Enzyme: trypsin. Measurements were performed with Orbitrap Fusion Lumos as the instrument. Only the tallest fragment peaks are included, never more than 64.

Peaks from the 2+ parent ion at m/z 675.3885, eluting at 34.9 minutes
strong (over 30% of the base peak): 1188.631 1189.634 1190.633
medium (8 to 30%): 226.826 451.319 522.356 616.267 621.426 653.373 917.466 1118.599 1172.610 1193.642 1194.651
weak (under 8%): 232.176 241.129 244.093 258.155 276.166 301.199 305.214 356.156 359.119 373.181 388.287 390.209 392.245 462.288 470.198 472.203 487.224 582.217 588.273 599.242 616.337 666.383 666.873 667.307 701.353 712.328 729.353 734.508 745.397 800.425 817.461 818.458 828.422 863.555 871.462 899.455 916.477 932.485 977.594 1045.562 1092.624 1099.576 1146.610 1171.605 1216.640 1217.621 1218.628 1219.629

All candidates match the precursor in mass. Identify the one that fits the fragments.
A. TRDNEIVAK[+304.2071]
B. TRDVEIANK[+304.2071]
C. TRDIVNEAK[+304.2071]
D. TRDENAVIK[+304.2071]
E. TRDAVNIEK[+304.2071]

TRDNEIVAK[+304.2071], choice A. Matched b and y fragment ions: 14 for A, 6 for B, 8 for C, 8 for D and 6 for E.

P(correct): 99%
Interpreted peaks: 241.129 is b2-NH3+; 258.155 is b2+; 305.214 is tag ion; 356.156 is b3-NH3+; 359.119 is int. DNE; 373.181 is b3+; 451.319 is y1+; 470.198 is b4-NH3+; 472.203 is int. DNEI; 487.224 is b4+; 522.356 is y2+; 588.273 is a5+; 599.242 is b5-NH3+; 616.267 is b5+; 621.426 is y3+; 666.383 is precursor-H2O++; 666.873 is precursor-NH3++; 701.353 is a6+; 712.328 is b6-NH3+; 729.353 is b6+; 734.508 is y4+; 800.425 is a7+; 828.422 is b7+; 863.555 is y5+; 871.462 is a8+; 899.455 is b8+; 977.594 is y6+; 1092.624 is y7+